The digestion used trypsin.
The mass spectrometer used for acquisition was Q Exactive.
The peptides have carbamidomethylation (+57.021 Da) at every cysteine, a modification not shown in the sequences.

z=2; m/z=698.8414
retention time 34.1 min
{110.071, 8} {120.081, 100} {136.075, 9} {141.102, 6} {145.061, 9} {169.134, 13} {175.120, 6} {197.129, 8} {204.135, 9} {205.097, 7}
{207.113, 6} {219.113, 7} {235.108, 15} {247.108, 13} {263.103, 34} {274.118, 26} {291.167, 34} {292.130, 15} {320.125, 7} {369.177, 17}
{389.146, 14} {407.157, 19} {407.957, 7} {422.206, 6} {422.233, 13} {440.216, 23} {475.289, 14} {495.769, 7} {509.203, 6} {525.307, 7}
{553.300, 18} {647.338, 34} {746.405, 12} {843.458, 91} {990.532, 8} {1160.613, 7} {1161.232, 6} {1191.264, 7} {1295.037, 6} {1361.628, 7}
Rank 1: unidentified